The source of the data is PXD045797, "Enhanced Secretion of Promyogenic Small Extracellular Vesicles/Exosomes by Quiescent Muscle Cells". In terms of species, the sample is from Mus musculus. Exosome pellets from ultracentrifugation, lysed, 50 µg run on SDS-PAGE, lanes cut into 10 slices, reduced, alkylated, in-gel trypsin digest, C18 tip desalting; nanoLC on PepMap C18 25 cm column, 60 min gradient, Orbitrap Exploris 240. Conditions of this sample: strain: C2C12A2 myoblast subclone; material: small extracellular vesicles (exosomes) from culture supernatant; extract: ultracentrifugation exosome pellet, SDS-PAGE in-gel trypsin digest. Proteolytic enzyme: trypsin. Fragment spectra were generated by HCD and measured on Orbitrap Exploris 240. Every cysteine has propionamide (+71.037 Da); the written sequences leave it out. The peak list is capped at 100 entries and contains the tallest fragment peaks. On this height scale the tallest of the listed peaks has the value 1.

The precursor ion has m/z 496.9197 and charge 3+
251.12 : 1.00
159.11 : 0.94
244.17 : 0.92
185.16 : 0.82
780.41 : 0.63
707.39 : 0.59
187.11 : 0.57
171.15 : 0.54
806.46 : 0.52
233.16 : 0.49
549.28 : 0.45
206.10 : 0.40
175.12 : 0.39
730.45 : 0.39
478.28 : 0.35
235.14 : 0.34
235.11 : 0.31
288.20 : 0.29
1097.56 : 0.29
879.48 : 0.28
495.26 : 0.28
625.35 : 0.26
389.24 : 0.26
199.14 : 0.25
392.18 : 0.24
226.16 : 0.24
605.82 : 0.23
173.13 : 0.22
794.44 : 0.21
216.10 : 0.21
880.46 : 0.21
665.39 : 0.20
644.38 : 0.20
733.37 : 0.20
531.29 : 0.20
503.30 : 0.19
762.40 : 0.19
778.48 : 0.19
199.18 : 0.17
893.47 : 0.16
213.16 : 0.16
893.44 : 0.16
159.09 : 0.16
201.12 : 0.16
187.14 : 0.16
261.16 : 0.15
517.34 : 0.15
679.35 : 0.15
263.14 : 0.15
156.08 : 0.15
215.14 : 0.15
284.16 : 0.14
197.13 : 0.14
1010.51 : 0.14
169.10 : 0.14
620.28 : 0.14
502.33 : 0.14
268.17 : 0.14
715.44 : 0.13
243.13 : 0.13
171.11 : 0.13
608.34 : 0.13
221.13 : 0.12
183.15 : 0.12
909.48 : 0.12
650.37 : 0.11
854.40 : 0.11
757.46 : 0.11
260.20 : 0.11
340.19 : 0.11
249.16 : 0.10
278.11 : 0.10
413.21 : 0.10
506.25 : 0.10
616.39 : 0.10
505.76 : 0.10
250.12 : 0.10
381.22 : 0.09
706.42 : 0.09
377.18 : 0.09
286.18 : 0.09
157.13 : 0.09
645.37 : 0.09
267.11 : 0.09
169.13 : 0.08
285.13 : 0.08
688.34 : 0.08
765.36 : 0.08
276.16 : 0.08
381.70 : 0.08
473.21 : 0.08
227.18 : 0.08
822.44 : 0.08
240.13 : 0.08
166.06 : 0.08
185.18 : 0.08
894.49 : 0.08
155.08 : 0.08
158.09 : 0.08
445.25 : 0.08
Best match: MFISTFHFPHPK (prob. 99%)
Modified residues: none | Elemental formula: C73H101N17O15S | Monoisotopic mass: 1487.7384 Da | Precursor mass error: -0.7 ppm | Intensity explained: 21% | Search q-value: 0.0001 | Observed mass: 1487.737 Da | Residues the ladder does not order: P11-K12
Labelled peaks:
- y2-H2O, 226.16
- y2, 244.17
- a2, 251.12
- y3, 381.22
- y6^2+, 381.70
- y4, 478.28
- y8^2+, 505.76
- y9^2+, 549.28
- y10^2+, 605.82
- y5, 625.35
- y11^2+, 679.35
- y6, 762.40
- y7, 909.48
- y8, 1010.51
- y9, 1097.56
Likely co-fragmented peptide: IVDYLLEK, charge 2, m/z 496.79; its peaks: b2 213.16, y2 276.16, y3 389.24, y4 502.33, y5 665.39, y6 780.41, y7 879.48